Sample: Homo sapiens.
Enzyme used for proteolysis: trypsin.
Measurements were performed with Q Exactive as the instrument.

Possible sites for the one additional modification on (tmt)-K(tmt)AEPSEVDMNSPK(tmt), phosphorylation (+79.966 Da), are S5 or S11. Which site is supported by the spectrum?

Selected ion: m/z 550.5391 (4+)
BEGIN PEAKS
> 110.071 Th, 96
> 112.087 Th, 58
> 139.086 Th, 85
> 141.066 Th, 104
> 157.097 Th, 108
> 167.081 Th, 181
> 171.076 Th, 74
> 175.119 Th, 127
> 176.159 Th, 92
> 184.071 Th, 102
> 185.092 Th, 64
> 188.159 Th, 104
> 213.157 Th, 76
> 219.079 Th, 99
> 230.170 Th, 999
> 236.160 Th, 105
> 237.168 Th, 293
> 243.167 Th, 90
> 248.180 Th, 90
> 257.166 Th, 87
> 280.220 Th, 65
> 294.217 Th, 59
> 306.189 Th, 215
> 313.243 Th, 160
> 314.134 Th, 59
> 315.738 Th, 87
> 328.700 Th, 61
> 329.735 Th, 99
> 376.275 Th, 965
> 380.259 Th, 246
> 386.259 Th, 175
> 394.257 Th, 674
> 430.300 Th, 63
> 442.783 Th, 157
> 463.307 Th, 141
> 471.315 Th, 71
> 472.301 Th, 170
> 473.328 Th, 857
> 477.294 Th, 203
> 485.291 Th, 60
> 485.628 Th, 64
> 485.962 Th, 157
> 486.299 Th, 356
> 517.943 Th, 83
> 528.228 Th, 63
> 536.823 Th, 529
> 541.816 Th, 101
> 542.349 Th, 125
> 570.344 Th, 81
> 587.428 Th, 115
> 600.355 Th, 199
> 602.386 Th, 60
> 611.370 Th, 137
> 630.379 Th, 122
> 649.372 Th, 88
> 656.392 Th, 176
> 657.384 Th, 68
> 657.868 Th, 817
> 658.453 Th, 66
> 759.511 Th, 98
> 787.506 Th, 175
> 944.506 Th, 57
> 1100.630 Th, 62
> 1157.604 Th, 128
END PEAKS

Compatible with b5 2+ at 486.299, b7 2+ at 600.355 and b8 2+ at 657.868: S11. Not compatible: S5. The peptide is (tmt)-K(tmt)AEPSEVDMNS(ph)PK(tmt); the site is S11.

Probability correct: 99%
Assignments:
m/z 376.275: y1
m/z 473.328: y2
m/z 237.168: y2 2+
m/z 587.428: b1
m/z 294.217: b1 2+
m/z 329.735: b2 2+
m/z 787.506: b3
m/z 394.257: b3 2+
m/z 442.783: b4 2+
m/z 486.299: b5 2+
m/z 1100.630: b6
m/z 600.355: b7 2+
m/z 657.868: b8 2+
m/z 542.349: y3-H3PO4
m/z 656.392: y4-H3PO4
m/z 328.700: y4-H3PO4 2+
m/z 477.294: b5-H2O 2+
m/z 541.816: b6-H2O 2+
m/z 759.511: a3
m/z 157.097: internal PS-CO
m/z 167.081: internal PS-H2O
m/z 185.092: internal PS
m/z 314.134: internal EPS
m/z 528.228: internal PSEVD
m/z 230.170: cleaved tag